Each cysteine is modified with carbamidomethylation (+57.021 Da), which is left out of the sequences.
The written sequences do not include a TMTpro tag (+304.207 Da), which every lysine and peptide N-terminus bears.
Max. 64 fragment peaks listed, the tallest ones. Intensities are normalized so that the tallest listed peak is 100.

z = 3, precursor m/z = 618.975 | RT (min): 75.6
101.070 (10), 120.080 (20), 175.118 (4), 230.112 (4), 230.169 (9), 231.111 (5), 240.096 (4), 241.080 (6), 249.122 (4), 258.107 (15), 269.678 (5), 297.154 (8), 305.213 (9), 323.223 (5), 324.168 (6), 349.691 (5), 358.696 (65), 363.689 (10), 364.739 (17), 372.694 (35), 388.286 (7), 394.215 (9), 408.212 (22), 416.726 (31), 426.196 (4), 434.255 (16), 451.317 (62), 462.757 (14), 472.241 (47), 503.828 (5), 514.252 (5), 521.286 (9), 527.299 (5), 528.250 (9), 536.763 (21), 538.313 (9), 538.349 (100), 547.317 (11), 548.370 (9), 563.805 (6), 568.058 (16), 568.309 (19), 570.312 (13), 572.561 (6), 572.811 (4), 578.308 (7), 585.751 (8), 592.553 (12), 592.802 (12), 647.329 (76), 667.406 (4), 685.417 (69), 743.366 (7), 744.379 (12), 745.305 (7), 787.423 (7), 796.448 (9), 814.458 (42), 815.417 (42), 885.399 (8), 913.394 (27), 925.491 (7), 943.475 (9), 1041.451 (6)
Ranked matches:
* ESGS[+79.9663]PAQEFSK, 0.99
PTMs: phosphorylation on S4 | Chemical formula: C65[13C]14H126N15[15N]4O29P | Calculated mass: 1853.9058 Da | Explained intensity: 56% | Backbone bonds with an ion: 9 of 10 | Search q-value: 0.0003 | Stretches of unproven order: P5-A6
Fragment annotation: 451.317 is y1 | 538.349 is y2 | 269.678 is y2(2+) | 685.417 is y3 | 814.458 is y4 | 434.255 is b1 | 521.286 is b2 | 578.308 is b3 | 745.305 is b4 | 913.394 is b6 | 1041.451 is b7 | 667.406 is y3-H2O | 796.448 is y4-H2O | 925.491 is y5-NH3 | 462.757 is y5-H2O(2+) | 647.329 is b4-H3PO4 | 744.379 is b5-H3PO4 | 815.417 is b6-H3PO4 | 943.475 is b7-H3PO4 | 885.399 is a6 | 230.112 is internal QE-CO | 240.096 is internal QE-H2O | 258.107 is internal QE | 297.154 is internal PAQ | 426.196 is internal PAQE | 101.070 is Q immonium | 120.080 is F immonium | 305.213 is intact tag

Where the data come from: Sample conditions: fraction: 1. Cleavage enzyme: trypsin. Peptide fragmentation: HCD.